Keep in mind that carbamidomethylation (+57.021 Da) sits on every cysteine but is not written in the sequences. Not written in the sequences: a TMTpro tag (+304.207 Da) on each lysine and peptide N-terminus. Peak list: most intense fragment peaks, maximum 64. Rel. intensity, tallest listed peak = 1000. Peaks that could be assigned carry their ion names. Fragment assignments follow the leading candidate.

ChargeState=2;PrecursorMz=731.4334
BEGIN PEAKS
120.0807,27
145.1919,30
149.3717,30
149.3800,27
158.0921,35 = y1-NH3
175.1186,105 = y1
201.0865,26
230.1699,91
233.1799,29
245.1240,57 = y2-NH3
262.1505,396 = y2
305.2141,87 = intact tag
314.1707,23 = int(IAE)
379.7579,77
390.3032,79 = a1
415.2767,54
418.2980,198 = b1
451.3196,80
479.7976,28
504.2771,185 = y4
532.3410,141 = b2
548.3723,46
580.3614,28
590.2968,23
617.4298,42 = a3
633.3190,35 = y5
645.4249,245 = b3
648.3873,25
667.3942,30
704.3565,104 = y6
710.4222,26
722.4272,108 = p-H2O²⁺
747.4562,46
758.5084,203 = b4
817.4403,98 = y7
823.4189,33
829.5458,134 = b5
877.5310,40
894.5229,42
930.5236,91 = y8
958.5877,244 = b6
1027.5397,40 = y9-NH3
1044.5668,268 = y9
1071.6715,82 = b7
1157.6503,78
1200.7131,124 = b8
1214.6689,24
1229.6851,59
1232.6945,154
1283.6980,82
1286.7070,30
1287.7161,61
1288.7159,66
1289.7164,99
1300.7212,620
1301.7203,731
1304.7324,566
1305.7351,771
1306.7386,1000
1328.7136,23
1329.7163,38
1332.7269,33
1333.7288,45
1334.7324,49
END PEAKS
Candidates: {"LNLIAELESR": 0.99}
Monoisotopic mass: 1460.8523 Da
Precursor error: -0.1 ppm
Matched intensity: 37%
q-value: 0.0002
Species: Homo sapiens
Observed mass: 1460.852 Da
Residues whose order the peaks leave open: none

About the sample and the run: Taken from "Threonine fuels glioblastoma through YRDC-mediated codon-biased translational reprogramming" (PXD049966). Species: Homo sapiens. Sample details: strain: GSC456; material: glioblastoma stem cells; health: glioblastoma; fraction: 04. Digest: trypsin. Fragmentation was carried out by HCD, with Orbitrap Fusion Lumos as the instrument.